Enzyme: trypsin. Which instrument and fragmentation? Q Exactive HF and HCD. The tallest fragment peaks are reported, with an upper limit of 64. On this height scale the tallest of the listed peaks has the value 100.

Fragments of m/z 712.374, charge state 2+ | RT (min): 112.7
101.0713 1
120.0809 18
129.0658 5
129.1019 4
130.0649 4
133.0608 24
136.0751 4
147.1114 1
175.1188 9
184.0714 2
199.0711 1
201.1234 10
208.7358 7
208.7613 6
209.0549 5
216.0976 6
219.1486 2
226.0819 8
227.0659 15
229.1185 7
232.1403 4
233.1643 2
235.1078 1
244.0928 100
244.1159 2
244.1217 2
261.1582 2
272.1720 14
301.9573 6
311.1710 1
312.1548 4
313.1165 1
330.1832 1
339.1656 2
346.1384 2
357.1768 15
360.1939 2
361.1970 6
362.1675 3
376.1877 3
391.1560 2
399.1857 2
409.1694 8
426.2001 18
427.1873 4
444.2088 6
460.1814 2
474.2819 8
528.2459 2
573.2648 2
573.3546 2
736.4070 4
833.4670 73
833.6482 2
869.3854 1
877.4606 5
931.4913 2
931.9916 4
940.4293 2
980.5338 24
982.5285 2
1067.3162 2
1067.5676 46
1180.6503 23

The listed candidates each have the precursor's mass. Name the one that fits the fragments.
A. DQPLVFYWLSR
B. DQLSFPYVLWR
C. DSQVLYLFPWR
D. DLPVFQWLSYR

Option B.

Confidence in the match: 99%
Assigned peaks: Q immonium at 101.0713 | F immonium at 120.0809 | Y immonium at 136.0751 | y1 at 175.1188 | internal LS at 201.1234 | a2 at 216.0976 | b2-H2O at 226.0819 | b2-NH3 at 227.0659 | internal SF at 235.1078 | b2 at 244.0928 | b3-H2O at 339.1656 | b3 at 357.1768 | y5-NH3++ at 360.1939 | y2 at 361.1970 | b4-H2O at 426.2001 | b4 at 444.2088 | y3 at 474.2819 | b5-H2O at 573.2648 | y4 at 573.3546 | y5 at 736.4070 | y6 at 833.4670 | y7 at 980.5338 | y8 at 1067.5676 | y9 at 1180.6503